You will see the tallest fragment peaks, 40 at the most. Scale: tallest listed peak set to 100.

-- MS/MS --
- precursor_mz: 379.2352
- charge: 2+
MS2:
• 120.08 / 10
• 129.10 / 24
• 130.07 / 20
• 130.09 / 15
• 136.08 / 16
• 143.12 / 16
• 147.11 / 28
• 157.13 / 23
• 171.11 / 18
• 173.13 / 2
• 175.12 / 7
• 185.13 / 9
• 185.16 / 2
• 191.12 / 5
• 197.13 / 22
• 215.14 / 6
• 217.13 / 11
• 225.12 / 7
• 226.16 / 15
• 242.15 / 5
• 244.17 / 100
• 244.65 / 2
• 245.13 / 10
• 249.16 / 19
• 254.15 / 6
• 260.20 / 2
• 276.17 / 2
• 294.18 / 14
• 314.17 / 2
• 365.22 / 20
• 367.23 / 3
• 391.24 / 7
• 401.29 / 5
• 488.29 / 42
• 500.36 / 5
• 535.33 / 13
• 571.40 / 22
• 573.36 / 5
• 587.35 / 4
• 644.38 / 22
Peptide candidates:
- LGVPFPK, probability 99%
PTMs: none
Formula: C38H60N8O8
Calculated monoisotopic mass: 756.4534 Da
Precursor mass error: +3.2 ppm
Intensity explained: 65%
Bond coverage: 6 of 6
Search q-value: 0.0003
Residues whose order the peaks leave open: none
Identified fragments: 120.08 -> immonium F; 129.10 -> y1-H2O; 130.09 -> y1-NH3; 143.12 -> a2; 147.11 -> y1; 171.11 -> b2; 197.13 -> internal-VP; 217.13 -> internal-PF-CO; 226.16 -> y2-H2O; 244.17 -> y2; 244.65 -> y4++; 245.13 -> internal-PF; 254.15 -> internal-GVP; 294.18 -> y5++; 367.23 -> b4; 391.24 -> y3; 488.29 -> y4; 587.35 -> y5; 644.38 -> y6

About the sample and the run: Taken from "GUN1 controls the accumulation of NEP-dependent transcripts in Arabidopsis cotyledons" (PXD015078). The sample material stems from Arabidopsis thaliana. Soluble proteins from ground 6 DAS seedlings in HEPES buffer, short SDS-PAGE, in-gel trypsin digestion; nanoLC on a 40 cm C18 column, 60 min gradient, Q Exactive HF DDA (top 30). Experimental condition: strain: Col-0; genotype: wild type; material: seedlings (cotyledons); treatment: none (no lincomycin); time: 6 days after sowing; extract: soluble protein fraction. enzyme=trypsin.